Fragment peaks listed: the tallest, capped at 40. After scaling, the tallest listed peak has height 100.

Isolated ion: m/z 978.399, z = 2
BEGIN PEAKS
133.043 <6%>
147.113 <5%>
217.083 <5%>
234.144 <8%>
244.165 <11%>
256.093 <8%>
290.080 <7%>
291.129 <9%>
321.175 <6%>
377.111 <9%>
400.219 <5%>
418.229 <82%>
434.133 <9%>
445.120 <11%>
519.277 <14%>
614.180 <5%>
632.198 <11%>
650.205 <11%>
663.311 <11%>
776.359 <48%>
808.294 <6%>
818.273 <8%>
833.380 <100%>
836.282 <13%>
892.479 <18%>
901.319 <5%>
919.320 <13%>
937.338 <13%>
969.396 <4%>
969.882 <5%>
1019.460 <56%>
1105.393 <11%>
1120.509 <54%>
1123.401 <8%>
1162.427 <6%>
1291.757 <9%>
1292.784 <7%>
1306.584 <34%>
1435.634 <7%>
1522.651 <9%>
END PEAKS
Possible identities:
* GSEC(cam)SEWTWGPC(cam)TPSSK (high, 99%)
PTMs: carbamidomethylation on C4 and carbamidomethylation on C12
Cleavages seen: 12 of 16
From protein: Midkine (Mdk, Q9R1S9)
Protein positions: 31-47
Organism: Rattus norvegicus
Precursor neutral mass: 1954.783 Da
Residues the ladder does not order: G1-C4, P11-C12
What each peak is: 133.043 [Imm-C(cam)]; 147.113 [y1]; 217.083 [int(SE)]; 234.144 [y2]; 256.093 [b3-H2O]; 290.080 [int(EC(cam))]; 321.175 [y3]; 377.111 [int(SEC(cam))]; 400.219 [y4-H2O]; 418.229 [y4]; 434.133 [b4]; 519.277 [y5]; 632.198 [b6-H2O]; 650.205 [b6]; 776.359 [y7]; 808.294 [a7]; 818.273 [b7-H2O]; 833.380 [y8]; 836.282 [b7]; 919.320 [b8-H2O]; 937.338 [b8]; 969.396 [p-H2O^2]; 969.882 [p-NH3^2]; 1019.460 [y9]; 1105.393 [b9-H2O]; 1120.509 [y10]; 1123.401 [b9]; 1162.427 [b10-H2O]; 1306.584 [y11]; 1435.634 [y12]; 1522.651 [y13]

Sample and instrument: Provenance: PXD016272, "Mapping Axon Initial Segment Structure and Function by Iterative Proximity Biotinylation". The biological source of the sample is Rattus norvegicus. Conditions of this sample: strain: Sprague-Dawley; material: primary hippocampal neurons; extract: streptavidin pull-down of biotinylated proteins. The digest was prepared with trypsin. Note that fragmentation was by HCD.